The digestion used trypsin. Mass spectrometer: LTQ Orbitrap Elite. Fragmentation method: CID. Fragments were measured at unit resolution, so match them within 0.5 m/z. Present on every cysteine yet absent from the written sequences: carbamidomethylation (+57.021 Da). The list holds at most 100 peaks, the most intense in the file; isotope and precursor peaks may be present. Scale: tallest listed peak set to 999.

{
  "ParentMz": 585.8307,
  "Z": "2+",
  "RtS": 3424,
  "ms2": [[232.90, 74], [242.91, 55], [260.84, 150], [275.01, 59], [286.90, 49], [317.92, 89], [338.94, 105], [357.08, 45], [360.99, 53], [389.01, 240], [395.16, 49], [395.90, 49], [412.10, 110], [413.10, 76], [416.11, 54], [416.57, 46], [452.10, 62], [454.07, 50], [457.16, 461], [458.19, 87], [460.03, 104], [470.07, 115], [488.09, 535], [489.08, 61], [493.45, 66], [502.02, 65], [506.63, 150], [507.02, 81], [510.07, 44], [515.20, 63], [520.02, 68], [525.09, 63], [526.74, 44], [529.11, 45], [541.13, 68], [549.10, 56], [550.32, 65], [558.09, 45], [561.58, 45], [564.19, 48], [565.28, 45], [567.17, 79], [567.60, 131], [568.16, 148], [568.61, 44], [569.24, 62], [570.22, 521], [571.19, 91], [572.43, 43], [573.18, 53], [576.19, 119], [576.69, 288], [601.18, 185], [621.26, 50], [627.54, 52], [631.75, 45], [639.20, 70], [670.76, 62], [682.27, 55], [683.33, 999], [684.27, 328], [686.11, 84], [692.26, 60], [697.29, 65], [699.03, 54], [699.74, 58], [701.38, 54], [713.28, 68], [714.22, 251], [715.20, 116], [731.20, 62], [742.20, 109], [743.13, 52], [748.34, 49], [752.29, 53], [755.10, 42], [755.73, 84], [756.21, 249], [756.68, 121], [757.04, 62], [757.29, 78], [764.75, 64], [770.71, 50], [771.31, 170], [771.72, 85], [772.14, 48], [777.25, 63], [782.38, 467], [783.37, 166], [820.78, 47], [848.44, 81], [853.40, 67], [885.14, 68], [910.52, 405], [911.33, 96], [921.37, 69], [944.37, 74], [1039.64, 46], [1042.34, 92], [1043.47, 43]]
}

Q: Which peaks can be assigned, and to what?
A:
  457.16 y4
  570.22 y5
  683.33 y6
  782.38 y7
  853.40 y8
  910.52 y9
  260.84 b2
  317.92 b3
  389.01 b4
  488.09 b5
  601.18 b6
  714.22 b7
  242.91 b2-H2O
  470.07 b5-H2O
  232.90 a2
  360.99 a4
  576.69 precursor-H2O^2+
  458.19 y4 M+1
  489.08 b5 M+1
  571.19 y5 M+1
  684.27 y6 M+1
  715.20 b7 M+1
  783.37 y7 M+1
  911.33 y9 M+1

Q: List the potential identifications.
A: MEGAVILPNVK
Certainty: 99%